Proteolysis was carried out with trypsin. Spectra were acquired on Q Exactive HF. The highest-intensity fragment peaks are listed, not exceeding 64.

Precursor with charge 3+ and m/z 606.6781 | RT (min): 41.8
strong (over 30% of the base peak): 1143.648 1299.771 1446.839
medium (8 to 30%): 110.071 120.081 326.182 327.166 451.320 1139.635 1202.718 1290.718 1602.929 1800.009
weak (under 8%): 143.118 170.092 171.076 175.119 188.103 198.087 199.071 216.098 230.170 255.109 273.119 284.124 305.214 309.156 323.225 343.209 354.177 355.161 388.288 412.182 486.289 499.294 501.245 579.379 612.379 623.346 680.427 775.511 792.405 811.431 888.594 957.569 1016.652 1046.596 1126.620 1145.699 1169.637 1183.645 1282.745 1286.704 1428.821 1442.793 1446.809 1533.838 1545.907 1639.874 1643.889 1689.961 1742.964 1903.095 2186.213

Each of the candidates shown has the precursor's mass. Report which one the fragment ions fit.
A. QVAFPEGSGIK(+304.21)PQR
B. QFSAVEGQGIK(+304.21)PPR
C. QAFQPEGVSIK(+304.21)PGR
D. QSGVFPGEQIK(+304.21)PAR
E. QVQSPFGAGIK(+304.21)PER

The peptide is QSGVFPGEQIK(+304.21)PAR (D). b and y ion matches: 3 for A, 3 for B, 3 for C, 14 for D and 3 for E.

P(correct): 99%
Fragment annotation: y1+ 175.119, y3+ 343.209, y4+ 775.511, y5+ 888.594, y6+ 1016.652, y7+ 1145.699, y8+ 1202.718, y9+ 1299.771, y10+ 1446.839, y11+ 1545.907, y12+ 1602.929, y13+ 1689.961, b2+ 216.098, b3+ 273.119, y3-NH3+ 326.182, y9-NH3+ 1282.745, y10-H2O+ 1428.821, b2-H2O+ 198.087, b2-NH3+ 199.071, b3-H2O+ 255.109, b4-H2O+ 354.177, b4-NH3+ 355.161, b5-H2O+ 501.245, a2+ 188.103, int PGE 284.124, int PGEQ 412.182, int PGEQIK(+304.21) 957.569, Imm-F 120.081, intact tag 305.214